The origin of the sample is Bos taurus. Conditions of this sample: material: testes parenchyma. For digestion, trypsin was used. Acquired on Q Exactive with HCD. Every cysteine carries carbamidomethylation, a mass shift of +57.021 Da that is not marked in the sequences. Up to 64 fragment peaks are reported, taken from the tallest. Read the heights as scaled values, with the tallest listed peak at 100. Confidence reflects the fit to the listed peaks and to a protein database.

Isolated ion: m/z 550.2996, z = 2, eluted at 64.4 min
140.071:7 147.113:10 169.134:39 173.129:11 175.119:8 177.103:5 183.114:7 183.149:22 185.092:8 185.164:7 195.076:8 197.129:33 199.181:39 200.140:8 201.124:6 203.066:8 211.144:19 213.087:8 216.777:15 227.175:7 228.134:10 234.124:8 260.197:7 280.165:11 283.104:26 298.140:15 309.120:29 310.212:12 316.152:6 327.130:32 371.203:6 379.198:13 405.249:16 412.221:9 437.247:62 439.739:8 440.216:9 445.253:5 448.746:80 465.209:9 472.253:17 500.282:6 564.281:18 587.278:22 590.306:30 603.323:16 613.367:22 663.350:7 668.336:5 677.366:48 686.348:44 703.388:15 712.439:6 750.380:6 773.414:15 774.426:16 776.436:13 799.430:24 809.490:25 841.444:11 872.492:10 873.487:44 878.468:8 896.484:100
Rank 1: EPVALGAWTR
Est. probability: 99%
Theoretical neutral mass: 1098.5822 Da
Protein match: Agrin (AGRN, A0A3Q1LTY7)
Organism: Bos taurus
Residues the ladder does not order: E1-P2, G6-T9
Annotated peaks: 175.119 y1, 590.306 y5, 703.388 y6, 774.426 y7, 873.487 y8, 437.247 y8(2+), 379.198 b4-18